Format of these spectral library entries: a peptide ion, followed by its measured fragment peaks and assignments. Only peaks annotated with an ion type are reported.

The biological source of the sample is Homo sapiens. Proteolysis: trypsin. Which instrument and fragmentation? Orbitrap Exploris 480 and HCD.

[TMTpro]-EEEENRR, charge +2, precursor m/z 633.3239
821.385;2 b4
692.343;3 b3
563.300;3 b2
445.264;2 y3
434.258;7 b1
428.237;4 y3-NH3
400.195;1 ENR internal
331.221;4 y2
305.215;2 whole tag
175.119;100 y1
158.093;6 y1-NH3
157.109;6 y1-H2O
112.087;11 Imm-R-NH3
Conf.: 0.95

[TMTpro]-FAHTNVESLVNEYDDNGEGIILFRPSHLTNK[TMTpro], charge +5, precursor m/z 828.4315
993.578;12 y15(2+)
900.545;15 y13(2+)
815.492;24 y11(2+)
758.955;11 y10(2+)
702.404;9 y9(2+)
701.886;11 b10(2+)
666.414;17 y3
660.380;9 b3
652.351;10 b9(2+)
643.347;37 b9-H2O(2+)
595.810;39 b8(2+)
586.805;49 b8-H2O(2+)
565.365;9 y2
552.295;36 b7(2+)
523.322;11 b2
487.774;16 b6(2+)
451.320;100 y1
438.239;24 b5(2+)
429.233;13 b5-H2O(2+)
381.217;8 b4(2+)
305.215;23 whole tag
244.093;19 GEG internal
226.082;7 GEG-H2O internal
136.076;75 Imm-Y
120.081;13 Imm-F
110.071;42 Imm-H
Conf.: 0.99

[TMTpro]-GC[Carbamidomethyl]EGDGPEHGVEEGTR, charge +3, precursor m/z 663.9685
1339.594;5 y13
1167.540;21 y11
1110.517;7 y10
1106.475;15 b8
1078.483;9 a8
1013.463;11 y9
995.458;6 y9-H2O
884.422;43 y8
880.379;36 b6
867.401;3 y8-NH3
823.358;33 b5
747.364;98 y7
708.331;10 b4
690.342;16 y6
650.783;5 b10(2+)
623.316;5 a3
622.272;5 b9(2+)
591.275;19 y5
584.274;12 y11(2+)
575.271;3 y11-H2O(2+)
573.263;5 y5-H2O
522.267;19 b2
498.232;3 y9-H2O(2+)
462.231;19 y4
442.715;22 y8(2+)
421.184;4 GPEH internal
362.236;10 b1
333.188;24 y3
316.162;6 y3-NH3
305.215;15 whole tag
294.157;6 HGV internal
276.167;3 y2
267.109;4 EH internal
259.140;3 y2-NH3
249.098;3 EH-H2O internal
227.102;8 PE internal
199.108;5 PE-CO internal
195.088;11 HG internal
175.119;40 y1
158.092;12 y1-NH3
157.097;4 GV internal
155.082;8 GP internal
112.087;8 Imm-R-NH3
110.071;100 Imm-H
Conf.: 0.99

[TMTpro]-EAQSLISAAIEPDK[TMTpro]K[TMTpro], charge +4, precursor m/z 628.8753
1095.702;12 y4
1015.575;5 b7-H2O
946.554;9 b6
833.469;66 b5
815.458;18 b5-H2O
805.473;11 a5
783.971;13 y9(2+)
740.455;6 y8(2+)
720.385;97 b4
704.936;16 y7(2+)
702.374;78 b4-H2O
692.390;9 a4
669.418;20 y6(2+)
633.353;43 b3
612.876;29 y5(2+)
603.871;13 y5-H2O(2+)
548.354;100 y4(2+)
505.294;25 b2
499.828;8 y3(2+)
451.320;27 y1
442.315;20 y2(2+)
434.257;27 b1
406.262;7 a1
365.905;5 y4(3+)
343.197;6 ISAA internal
305.214;27 whole tag
243.134;4 IE internal
230.113;17 SAA internal
215.139;4 IE-CO internal
201.123;11 SL internal
185.128;7 AI internal
183.113;8 SL-H2O internal
173.128;8 SL-CO internal
159.076;14 SA internal
157.134;9 AI-CO internal
Conf.: 0.99